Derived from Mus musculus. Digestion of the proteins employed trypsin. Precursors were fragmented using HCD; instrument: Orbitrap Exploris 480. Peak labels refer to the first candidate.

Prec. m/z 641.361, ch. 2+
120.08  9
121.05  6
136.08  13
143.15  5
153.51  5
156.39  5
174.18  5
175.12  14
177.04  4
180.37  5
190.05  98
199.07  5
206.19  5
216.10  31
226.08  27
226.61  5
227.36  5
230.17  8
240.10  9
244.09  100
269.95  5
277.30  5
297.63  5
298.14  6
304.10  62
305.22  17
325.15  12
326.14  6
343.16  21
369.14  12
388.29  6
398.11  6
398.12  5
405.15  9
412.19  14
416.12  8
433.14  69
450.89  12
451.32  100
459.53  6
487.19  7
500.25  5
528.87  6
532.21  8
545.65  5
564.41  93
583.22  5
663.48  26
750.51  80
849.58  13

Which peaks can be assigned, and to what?
190.05 (b1); 216.10 (int. NE-CO); 226.08 (int. NE-H2O); 240.10 (b2-CH4SO); 244.09 (int. NE); 304.10 (b2); 305.22 (cleaved tag); 325.15 (int. NEV-H2O); 343.16 (int. NEV); 369.14 (b3-CH4SO); 405.15 (a3); 416.12 (b3-NH3); 433.14 (b3); 451.32 (y1); 532.21 (b4); 564.41 (y2); 663.48 (y3); 750.51 (y4); 849.58 (y5)

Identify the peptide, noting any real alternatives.
1. [Acetyl]-M[Oxidation]NEVSVIK[TMTpro] [99%]